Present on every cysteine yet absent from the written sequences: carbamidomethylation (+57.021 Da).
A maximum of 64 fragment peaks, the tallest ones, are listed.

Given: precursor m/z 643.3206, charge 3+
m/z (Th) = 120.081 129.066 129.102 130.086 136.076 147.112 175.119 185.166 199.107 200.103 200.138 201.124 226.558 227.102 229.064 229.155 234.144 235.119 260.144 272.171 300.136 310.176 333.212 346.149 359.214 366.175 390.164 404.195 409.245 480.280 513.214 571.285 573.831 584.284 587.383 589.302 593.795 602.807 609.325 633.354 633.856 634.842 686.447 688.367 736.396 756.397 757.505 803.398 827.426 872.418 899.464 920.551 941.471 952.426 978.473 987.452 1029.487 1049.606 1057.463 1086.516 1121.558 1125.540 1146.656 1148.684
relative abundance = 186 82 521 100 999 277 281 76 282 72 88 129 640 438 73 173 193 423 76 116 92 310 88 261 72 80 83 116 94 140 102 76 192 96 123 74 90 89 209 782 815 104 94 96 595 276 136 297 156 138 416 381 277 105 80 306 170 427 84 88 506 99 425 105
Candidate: MKVTEVDPEYGAQFVSK (confident, 99%)
Precursor error: +0.1 ppm
Bonds covered: 11 of 16
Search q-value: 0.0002
Precursor neutral mass: 1926.940 Da
Residues whose order the peaks leave open: M1-K2, T4-E5, P8-E9, G11-Q13
Peak assignments: 147.112 -> y1, 234.144 -> y2, 333.212 -> y3, 480.280 -> y4, 736.396 -> y7, 899.464 -> y8, 1125.540 -> y10, 260.144 -> b2, 359.214 -> b3, 589.302 -> b5, 688.367 -> b6, 803.398 -> b7, 1029.487 -> b9, 129.102 -> y1-18, 130.086 -> y1-17, 571.285 -> b5-18, 390.164 -> internal-PEY, 404.195 -> internal-GAQF, 120.081 -> immonium F, 136.076 -> immonium Y

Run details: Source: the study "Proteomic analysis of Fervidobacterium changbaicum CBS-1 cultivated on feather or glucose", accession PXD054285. Organism of origin: Fervidobacterium changbaicum. Protein cleavage by trypsin. The mass spectrometer was Orbitrap Exploris 480.